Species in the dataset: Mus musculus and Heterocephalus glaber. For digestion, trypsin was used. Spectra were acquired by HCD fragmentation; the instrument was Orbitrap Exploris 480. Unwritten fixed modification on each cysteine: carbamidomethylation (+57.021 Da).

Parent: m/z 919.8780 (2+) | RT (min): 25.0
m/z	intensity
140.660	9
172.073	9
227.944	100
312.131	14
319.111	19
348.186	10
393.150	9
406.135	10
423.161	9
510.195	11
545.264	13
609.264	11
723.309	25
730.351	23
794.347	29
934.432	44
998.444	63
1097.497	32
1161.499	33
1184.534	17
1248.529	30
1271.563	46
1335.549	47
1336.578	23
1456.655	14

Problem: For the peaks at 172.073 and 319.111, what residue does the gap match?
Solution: Spacing 147.038 -> methionine (M) with oxidation, residue mass 147.035.

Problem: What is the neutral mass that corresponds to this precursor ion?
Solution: Applying (m/z − 1.00728) × 2 yields 1837.741 Da.

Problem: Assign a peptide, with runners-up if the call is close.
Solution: GNM[Oxidation]GQSSYGFANSAM[Oxidation]ER [99%]

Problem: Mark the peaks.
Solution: 172.073 -> b2, 312.131 -> b4-CH4SO, 319.111 -> b3, 545.264 -> y5-CH4SO, 609.264 -> y5, 723.309 -> y6, 730.351 -> y7-CH4SO, 794.347 -> y7, 934.432 -> y9-CH4SO, 998.444 -> y9, 1097.497 -> y10-CH4SO, 1161.499 -> y10, 1184.534 -> y11-CH4SO, 1248.529 -> y11, 1271.563 -> y12-CH4SO, 1335.549 -> y12

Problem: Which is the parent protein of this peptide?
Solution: Fatty acid synthase (FASN, A0A0N8EUW9, Heterocephalus glaber), residues 2022 to 2038; it is shared, with other genes numbering 1.

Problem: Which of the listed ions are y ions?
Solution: y5, y6, y7, y9, y10, y11 and y12.

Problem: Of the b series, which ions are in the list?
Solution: b2 and b3.